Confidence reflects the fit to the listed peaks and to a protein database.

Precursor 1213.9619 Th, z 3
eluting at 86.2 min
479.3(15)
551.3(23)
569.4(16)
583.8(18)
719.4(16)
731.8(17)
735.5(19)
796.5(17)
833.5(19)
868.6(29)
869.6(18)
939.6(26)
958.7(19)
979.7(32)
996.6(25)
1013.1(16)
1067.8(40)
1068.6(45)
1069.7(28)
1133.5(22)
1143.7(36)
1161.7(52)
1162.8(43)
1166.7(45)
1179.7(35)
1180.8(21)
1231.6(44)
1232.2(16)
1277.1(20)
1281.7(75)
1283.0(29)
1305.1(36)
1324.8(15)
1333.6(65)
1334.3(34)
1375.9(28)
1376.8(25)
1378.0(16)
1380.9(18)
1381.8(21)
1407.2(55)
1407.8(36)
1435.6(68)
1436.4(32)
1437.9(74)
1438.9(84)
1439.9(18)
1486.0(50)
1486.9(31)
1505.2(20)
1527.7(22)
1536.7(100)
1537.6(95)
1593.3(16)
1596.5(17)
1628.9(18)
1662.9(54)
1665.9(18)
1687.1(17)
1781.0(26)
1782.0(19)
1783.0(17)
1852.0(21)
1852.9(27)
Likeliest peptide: (+27.99)-KLDALTTGFGFPVGAATLADEVGVDVAQHVAEDLGK
Match confidence: 75%
Next best: none of these [25%]
Precursor neutral mass: 3638.864 Da
Matched peaks:
551.3 → b5-H2O
569.4 → b5
719.4 → y14++
833.5 → y16++
868.6 → y8
869.6 → y8 M+1
958.7 → b9-NH3
996.6 → y9
1067.8 → y10
1133.5 → y23++
1161.7 → b11-H2O
1162.8 → b11-H2O M+1
1166.7 → y11
1179.7 → b11
1180.8 → b11 M+1
1231.6 → y25++
1281.7 → y12
1305.1 → y26++
1333.6 → y27++
1375.9 → b13
1376.8 → b13 M+1
1380.9 → y13
1407.2 → y28++
1435.6 → y29++
1437.9 → y14
1486.0 → y30++
1505.2 → b30++
1536.7 → y31++
1665.9 → y16
1781.0 → y17
1782.0 → y17 M+1
1852.0 → y18
1852.9 → y18 M+1

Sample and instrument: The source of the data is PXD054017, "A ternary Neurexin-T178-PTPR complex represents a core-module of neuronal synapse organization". Organisms in this study: Mus musculus and Rattus norvegicus. Multi-epitope affinity purifications with many antibodies against synaptic proteins, using solubilized mouse brain membranes, were analysed by label-free MS to map trans-synaptic protein networks; IgG and target-knockout APs serve as negative controls. Knockdown of the tetraspanin T178B in cultured neurons tested its role in the Neurexin-T178-PTPR core module. Digestion enzyme: trypsin. Fragmentation = CID. Fragment masses are of low resolution, good to about 0.5 m/z.